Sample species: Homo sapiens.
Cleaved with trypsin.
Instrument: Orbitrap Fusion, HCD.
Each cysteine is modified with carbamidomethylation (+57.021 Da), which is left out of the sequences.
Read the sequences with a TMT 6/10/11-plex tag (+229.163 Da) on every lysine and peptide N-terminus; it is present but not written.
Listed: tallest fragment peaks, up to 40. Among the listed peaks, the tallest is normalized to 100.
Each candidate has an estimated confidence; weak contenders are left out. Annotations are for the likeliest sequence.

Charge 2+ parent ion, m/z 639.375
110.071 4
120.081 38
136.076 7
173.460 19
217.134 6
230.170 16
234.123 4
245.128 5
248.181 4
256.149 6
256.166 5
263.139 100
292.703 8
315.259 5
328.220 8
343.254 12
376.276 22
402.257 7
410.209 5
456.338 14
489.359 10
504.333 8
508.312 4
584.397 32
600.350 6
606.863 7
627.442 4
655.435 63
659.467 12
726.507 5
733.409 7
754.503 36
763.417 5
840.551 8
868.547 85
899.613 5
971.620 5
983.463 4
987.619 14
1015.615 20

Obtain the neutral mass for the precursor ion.
Result 1276.735 Da; calc: (m/z − 1.00728) × 2.

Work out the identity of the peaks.
y2 263.14, b6 868.55, b4 655.44, imm(F) 120.08, b5 754.50, b3 584.40, b7 1015.62, intact tag 230.17, a7 987.62, b2 456.34, b1 343.25, a6 840.55, y3 410.21, y2-H2O 245.13, a1 315.26, a5 726.51, a4 627.44

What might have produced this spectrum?
ILQAVNFPF (0.99)

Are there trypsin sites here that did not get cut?
It has none.